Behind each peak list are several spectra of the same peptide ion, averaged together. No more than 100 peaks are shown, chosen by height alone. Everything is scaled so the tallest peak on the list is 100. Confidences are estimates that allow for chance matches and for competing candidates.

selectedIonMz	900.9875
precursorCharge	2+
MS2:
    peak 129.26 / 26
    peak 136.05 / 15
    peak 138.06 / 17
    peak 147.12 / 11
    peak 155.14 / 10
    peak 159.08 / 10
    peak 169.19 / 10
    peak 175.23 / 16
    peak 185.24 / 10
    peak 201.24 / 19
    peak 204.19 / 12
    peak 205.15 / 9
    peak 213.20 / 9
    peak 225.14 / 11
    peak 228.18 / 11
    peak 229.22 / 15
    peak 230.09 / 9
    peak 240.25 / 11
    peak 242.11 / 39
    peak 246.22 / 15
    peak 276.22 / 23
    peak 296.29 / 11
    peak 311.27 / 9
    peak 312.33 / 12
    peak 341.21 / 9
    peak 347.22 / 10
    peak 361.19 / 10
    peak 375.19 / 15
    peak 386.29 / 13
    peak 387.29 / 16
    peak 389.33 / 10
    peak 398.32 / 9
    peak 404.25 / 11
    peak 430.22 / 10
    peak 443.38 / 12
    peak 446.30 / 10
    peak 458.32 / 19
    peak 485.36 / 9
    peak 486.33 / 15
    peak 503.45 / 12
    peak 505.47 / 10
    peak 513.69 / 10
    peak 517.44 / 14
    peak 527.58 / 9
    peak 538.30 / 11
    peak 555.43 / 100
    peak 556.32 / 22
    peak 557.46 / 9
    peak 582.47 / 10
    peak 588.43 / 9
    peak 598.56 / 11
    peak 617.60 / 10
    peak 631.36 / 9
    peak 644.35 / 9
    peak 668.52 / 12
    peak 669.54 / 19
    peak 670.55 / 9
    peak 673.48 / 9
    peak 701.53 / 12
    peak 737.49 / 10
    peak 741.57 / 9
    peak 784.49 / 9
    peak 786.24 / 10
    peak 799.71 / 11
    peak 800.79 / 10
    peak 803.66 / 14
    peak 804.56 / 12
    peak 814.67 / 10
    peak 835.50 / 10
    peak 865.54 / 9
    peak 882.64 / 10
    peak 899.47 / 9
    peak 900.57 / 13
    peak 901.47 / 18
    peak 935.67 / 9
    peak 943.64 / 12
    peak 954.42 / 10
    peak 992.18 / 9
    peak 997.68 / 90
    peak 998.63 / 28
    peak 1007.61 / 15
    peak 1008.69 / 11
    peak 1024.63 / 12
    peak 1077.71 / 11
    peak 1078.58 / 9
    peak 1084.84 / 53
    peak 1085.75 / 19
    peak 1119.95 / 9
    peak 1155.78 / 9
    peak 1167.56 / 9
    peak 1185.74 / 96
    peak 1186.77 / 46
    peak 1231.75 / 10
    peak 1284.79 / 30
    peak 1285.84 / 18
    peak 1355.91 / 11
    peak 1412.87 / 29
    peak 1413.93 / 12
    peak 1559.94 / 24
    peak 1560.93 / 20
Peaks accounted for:
175.23  y1 +R
458.32  y4 +PVS
555.43  y5 +P
668.52  y6 +L
997.68  y9 +PTM
1084.84  y10 +S
1185.74  y11 +T
1284.79  y12 +V
1355.91  y13 +A
1412.87  y14 +G
1559.94  y15 +F
242.11  b2 +IQ
389.33  b3 +F
446.30  b4 +G
517.44  b5 +A
225.14  b2-NH3
588.43  a6
361.19  y3 or a3
556.32  y5 isotope
998.63  y9 isotope
1085.75  y10 isotope
1186.77  y11 isotope
1285.84  y12 isotope
1413.93  y14 isotope
1560.93  y15 isotope
ID: IQFGAVTSPTMLPPVSR (high)
Modifications: none; Calculated monoisotopic mass: 1799.9604 Da; Bond coverage: 11 of 16

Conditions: Derived from Zea mays. Method used for fragmentation: HCD. Fragment tolerance: 0.5 m/z.